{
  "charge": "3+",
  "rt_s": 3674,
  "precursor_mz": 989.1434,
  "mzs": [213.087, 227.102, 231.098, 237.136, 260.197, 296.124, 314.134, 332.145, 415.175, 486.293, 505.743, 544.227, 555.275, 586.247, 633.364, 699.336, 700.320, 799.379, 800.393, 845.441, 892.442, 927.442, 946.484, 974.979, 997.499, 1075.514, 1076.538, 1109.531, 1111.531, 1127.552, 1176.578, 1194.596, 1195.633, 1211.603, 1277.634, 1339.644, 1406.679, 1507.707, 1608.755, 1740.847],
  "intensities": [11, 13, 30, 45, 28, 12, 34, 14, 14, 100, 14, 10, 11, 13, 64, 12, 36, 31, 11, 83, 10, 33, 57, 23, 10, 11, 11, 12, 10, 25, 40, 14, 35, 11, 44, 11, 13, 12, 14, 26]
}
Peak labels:
y2+	260.197
y4+	486.293
y5+	633.364
y7+	845.441
y8+	946.484
y9+	1075.514
y10+	1176.578
y11+	1277.634
y12+	1406.679
y13+	1507.707
y14+	1608.755
b3+	314.134
b6+	700.320
b7+	799.379
b8+	927.442
b10+	1127.552
b20++	1109.531
b3-H2O+	296.124
b9-H2O++	505.743
b10-H2O++	555.275
b11-NH3+	1211.603
b12-H2O+	1339.644
int. PD	213.087
int. PE	227.102
int. TE	231.098
int. TET	332.145
int. PDFPE	586.247
int. PDFPEI	699.336
Interpretation: PSEKEEVQTVTETTETTETPDFPEIK
Assignment confidence: confident
Other contenders: none close
Molecular formula: C127H201N29O52; Monoisotopic mass: 2964.3975 Da; Explained intensity: 78%; Source protein: Uncharacterized protein (DPMN_012793, A0A9D4N345); Protein positions: 2-27; Precursor neutral mass: 2964.408 Da; Stretches of unproven order: P1-E3, K4-E6, T9-V10, T11-E12, P23-E24, I25-K26

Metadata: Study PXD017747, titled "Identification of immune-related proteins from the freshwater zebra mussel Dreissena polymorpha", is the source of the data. Source species: Dreissena polymorpha. Enzymatic digestion was performed using trypsin. The mass spectrometer used for acquisition was Q Exactive HF.